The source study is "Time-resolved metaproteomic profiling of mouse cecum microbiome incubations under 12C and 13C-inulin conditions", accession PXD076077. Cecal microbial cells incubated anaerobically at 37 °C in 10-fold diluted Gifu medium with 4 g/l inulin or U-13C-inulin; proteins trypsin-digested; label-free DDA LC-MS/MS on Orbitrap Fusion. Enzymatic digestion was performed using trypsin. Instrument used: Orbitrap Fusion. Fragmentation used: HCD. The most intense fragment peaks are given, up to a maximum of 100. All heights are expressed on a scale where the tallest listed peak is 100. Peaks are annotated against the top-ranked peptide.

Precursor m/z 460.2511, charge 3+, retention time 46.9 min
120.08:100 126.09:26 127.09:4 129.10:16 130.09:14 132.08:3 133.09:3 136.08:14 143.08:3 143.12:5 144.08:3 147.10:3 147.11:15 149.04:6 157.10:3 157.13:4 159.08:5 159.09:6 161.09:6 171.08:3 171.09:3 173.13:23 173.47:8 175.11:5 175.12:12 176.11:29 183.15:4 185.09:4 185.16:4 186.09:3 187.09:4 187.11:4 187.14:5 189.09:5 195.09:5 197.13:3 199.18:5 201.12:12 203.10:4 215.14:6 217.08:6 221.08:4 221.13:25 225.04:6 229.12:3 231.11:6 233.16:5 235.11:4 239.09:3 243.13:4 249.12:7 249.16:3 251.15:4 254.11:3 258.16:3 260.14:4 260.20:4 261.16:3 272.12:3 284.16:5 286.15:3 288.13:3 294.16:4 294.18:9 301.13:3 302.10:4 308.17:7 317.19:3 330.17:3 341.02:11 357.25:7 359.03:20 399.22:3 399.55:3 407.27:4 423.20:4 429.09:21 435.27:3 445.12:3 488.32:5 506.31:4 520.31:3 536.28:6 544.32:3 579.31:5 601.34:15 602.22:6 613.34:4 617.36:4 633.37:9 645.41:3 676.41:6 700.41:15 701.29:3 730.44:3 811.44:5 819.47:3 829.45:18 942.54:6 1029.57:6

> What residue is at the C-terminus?
Lysine, K.

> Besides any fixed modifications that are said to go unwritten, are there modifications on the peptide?
None.

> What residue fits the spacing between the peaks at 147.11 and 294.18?
That is a gap of 147.07, so it matches phenylalanine (F) (residue mass 147.07).

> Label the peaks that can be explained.
120.08 [immonium F], 129.10 [y1-H2O], 130.09 [y1-NH3], 147.11 [y1], 221.13 [a2], 231.11 [b2-H2O], 249.12 [b2], 294.16 [int(VGH)], 294.18 [y2], 308.17 [int(GHI)], 330.17 [int(SIE)], 399.22 [int(IEVG)], 407.27 [y3], 423.20 [int(EVGH)], 544.32 [y4], 601.34 [y5], 700.41 [y6], 811.44 [y7-H2O], 829.45 [y7], 942.54 [y8], 1029.57 [y9]

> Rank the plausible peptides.
- FTTSIEVGHIFK [near certain]

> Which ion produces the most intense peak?
The peak at m/z 120.08 is the ion immonium F, which here means the immonium ion of phenylalanine.

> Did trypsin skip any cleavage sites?
There are none.

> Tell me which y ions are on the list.
y1, y2, y3, y4, y5, y6, y7, y8 and y9.

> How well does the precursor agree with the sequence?
The error is +1.6 ppm relative to the theoretical m/z of 460.2504.